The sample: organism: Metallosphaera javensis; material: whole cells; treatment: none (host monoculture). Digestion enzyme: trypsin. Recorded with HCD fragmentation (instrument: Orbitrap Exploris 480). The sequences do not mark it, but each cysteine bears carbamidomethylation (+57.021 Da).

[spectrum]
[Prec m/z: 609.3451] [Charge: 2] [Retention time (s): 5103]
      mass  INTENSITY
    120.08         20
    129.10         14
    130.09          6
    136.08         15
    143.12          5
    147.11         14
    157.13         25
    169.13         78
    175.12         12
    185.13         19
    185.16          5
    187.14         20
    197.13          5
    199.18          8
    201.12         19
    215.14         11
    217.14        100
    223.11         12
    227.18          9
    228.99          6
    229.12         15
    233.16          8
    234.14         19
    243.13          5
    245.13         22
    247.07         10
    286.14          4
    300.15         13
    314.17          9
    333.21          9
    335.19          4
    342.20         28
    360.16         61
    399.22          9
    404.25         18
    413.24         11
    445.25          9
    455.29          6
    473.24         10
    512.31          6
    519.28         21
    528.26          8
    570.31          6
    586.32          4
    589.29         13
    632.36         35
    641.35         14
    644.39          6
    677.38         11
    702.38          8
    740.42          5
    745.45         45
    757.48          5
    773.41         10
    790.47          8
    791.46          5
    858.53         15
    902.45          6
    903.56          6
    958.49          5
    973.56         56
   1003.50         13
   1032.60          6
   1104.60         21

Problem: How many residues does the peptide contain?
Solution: 11 amino acid residues.

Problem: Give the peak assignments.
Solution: [(129.10, "y1-H2O"), (130.09, "y1-NH3"), (147.11, "y1"), (199.18, "int. II-CO"), (201.12, "int. DI-CO"), (217.14, "a2"), (227.18, "int. II"), (229.12, "int. DI"), (234.14, "y2"), (245.13, "b2"), (247.07, "int. MD"), (286.14, "int. DAV"), (300.15, "int. IDA"), (333.21, "y3"), (342.20, "int. DII"), (360.16, "b3"), (399.22, "int. IDAV"), (404.25, "y4"), (413.24, "int. IIDA"), (445.25, "a4"), (455.29, "int. DIII"), (473.24, "b4"), (519.28, "y5"), (586.32, "b5"), (632.36, "y6"), (745.45, "y7"), (858.53, "y8"), (973.56, "y9"), (1104.60, "y10")]

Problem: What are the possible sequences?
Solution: IMDIIIDAVSK
Confidence: confident
Alternatives: -